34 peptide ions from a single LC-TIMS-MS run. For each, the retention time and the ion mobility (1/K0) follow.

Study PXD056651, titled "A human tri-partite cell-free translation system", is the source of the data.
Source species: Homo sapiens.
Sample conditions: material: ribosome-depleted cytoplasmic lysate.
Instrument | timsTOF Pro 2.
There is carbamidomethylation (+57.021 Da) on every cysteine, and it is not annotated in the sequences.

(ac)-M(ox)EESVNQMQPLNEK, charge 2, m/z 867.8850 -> 1/K0 1.098, RT 55.2 min
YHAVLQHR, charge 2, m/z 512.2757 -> 1/K0 0.846, RT 10.2 min
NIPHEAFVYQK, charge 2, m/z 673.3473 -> 1/K0 0.966, RT 41.5 min
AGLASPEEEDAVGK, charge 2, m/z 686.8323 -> 1/K0 0.979, RT 35.7 min
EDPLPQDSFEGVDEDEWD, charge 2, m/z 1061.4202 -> 1/K0 1.146, RT 89.6 min
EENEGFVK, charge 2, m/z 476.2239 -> 1/K0 0.819, RT 20.8 min
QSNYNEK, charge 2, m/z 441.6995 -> 1/K0 0.755, RT 5.6 min
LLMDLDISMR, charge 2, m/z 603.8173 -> 1/K0 0.890, RT 90.4 min
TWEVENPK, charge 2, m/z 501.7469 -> 1/K0 0.815, RT 33.2 min
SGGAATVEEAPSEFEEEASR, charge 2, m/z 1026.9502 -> 1/K0 1.124, RT 58.5 min
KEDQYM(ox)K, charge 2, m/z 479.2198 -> 1/K0 0.780, RT 5.0 min
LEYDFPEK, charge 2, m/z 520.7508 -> 1/K0 0.815, RT 50.6 min
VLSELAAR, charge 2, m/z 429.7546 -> 1/K0 0.776, RT 35.5 min
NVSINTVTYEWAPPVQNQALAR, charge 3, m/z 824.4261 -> 1/K0 0.940, RT 88.4 min
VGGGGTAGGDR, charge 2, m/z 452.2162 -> 1/K0 0.759, RT 3.9 min
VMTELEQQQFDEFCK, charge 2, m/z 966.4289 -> 1/K0 1.119, RT 70.4 min
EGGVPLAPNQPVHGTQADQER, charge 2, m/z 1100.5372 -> 1/K0 1.179, RT 40.4 min
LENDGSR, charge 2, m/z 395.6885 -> 1/K0 0.740, RT 7.2 min
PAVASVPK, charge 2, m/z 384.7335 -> 1/K0 0.714, RT 22.1 min
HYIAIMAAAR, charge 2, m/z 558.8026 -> 1/K0 0.879, RT 45.0 min
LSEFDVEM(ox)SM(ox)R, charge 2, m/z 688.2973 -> 1/K0 0.930, RT 44.9 min
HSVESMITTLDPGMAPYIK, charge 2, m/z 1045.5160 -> 1/K0 1.199, RT 89.3 min
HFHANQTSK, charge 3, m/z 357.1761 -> 1/K0 0.700, RT 5.2 min
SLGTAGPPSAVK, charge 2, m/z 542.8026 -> 1/K0 0.863, RT 31.9 min
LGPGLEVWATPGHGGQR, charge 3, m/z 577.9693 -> 1/K0 0.880, RT 63.7 min
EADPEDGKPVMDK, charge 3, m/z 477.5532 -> 1/K0 0.761, RT 18.9 min
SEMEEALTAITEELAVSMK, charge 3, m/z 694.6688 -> 1/K0 0.935, RT 105.4 min
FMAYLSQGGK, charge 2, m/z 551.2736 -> 1/K0 0.864, RT 49.4 min
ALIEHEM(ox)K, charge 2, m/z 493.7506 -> 1/K0 0.841, RT 12.1 min
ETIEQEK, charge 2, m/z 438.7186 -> 1/K0 0.769, RT 10.2 min
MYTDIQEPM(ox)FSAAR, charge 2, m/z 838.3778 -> 1/K0 1.062, RT 63.6 min
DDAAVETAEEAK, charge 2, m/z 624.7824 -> 1/K0 0.897, RT 25.4 min
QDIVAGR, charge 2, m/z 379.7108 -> 1/K0 0.732, RT 16.8 min
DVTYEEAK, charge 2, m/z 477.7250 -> 1/K0 0.804, RT 18.4 min